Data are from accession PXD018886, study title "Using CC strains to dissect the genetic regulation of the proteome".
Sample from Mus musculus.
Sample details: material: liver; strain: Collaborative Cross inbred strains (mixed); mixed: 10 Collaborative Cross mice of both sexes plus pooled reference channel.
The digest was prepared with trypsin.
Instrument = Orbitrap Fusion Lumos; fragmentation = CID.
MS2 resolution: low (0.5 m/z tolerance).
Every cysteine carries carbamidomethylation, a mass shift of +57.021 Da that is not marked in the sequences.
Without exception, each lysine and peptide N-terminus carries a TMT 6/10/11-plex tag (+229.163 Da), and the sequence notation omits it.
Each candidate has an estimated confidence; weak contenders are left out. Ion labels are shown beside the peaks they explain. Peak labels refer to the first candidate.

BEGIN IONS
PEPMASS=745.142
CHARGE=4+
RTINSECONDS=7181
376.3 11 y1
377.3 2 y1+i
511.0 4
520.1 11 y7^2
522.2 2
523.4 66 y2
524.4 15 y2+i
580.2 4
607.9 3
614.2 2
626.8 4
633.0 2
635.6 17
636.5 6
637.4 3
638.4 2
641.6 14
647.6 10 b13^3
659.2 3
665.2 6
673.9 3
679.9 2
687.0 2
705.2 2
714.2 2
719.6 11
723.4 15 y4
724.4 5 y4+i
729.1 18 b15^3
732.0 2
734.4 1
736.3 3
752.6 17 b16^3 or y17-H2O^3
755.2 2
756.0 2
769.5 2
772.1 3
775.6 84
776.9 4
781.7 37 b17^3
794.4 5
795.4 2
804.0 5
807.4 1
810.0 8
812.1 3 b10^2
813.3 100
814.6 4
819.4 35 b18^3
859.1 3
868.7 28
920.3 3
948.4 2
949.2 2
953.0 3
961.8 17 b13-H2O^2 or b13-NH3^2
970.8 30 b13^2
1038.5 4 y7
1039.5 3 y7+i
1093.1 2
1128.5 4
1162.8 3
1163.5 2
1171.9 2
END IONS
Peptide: WCERPEWVHLDTTPFASLFK [high]
Modified residues: only the fixed ones
Molecular formula: C134[13C]8H207N31[15N]2O35S
Monoisotopic mass: 2976.5362 Da
Matched intensity: 44%
Cleavages seen: 7 of 19
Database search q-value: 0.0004
Protein's organism: Mus musculus
Stretches of unproven order: W1-L10, D11-T13, P14-F15